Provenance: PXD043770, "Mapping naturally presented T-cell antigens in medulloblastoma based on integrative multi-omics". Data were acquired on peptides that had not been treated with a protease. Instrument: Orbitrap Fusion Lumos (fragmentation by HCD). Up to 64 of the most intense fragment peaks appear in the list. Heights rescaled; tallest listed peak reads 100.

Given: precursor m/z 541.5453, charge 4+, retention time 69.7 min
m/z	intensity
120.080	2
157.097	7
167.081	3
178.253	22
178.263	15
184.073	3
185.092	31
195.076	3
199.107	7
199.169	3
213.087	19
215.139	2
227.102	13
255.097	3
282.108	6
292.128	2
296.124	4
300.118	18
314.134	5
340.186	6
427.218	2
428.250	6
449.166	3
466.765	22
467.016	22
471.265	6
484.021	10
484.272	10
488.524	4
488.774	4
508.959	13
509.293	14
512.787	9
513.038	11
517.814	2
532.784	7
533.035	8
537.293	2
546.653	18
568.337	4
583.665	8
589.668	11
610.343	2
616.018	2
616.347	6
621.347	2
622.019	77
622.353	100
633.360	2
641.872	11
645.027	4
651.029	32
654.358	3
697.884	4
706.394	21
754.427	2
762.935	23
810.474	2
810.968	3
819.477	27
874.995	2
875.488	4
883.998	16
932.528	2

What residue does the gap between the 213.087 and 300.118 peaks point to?
The spacing of 87.031 matches serine (S), whose residue mass is 87.032.

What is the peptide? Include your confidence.
#1 DPSPELLEFTSARYIRLR	99%

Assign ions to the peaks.
120.08: immonium F
185.09: a2
195.08: b2-H2O
199.11: int(PE-CO)
213.09: b2
227.10: int(PE)
282.11: b3-H2O
296.12: int(SPE-H2O)
300.12: b3
314.13: int(SPE)
340.19: int(PEL)
427.22: int(SPEL)
428.25: y10+++
466.77: y15++++
467.02: y15++++ isotope
471.27: y11+++
488.52: y16++++
488.77: y16++++ isotope
508.96: y12+++
509.29: y12+++ isotope
512.79: y17++++
513.04: y17++++ isotope
517.81: y8++
537.29: p-NH3++++
546.65: y13+++
568.34: y9++
589.67: y14+++
622.02: y15+++
622.35: y15+++ isotope
633.36: y10-NH3++
641.87: y10++
651.03: y16+++
697.88: y11-NH3++
706.39: y11++
754.43: y12-NH3++
762.94: y12++
810.47: y13-H2O++
810.97: y13-NH3++
819.48: y13++
875.00: y14-H2O++
875.49: y14-NH3++
884.00: y14++
932.53: y15++